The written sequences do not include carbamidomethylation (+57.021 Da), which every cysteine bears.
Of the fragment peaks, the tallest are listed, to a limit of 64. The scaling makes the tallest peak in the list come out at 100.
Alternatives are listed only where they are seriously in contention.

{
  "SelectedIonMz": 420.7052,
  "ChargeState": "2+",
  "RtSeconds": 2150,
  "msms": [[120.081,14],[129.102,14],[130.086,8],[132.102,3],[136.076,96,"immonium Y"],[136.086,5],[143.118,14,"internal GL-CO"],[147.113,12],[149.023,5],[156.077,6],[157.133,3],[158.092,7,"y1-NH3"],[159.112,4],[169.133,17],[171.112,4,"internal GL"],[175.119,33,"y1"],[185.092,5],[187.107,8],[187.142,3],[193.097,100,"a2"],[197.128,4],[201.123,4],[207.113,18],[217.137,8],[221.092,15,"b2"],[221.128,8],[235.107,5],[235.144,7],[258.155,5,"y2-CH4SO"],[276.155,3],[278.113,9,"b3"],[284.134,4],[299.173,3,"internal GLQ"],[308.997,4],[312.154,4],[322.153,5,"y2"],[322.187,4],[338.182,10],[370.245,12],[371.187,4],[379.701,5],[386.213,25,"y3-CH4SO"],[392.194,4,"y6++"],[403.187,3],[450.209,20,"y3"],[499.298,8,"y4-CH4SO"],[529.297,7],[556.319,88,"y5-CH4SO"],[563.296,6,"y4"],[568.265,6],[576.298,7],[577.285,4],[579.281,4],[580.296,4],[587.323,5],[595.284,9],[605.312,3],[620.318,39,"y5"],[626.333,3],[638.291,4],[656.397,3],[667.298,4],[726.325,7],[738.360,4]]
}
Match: GYGLQM[Oxidation]R (prob. 99%)
Mods: oxidation on M6
Theoretical neutral mass: 839.3960 Da
Mass error: -0.1 ppm
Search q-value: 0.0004

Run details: The protease here was trypsin. How were the spectra acquired? On Q Exactive, using HCD.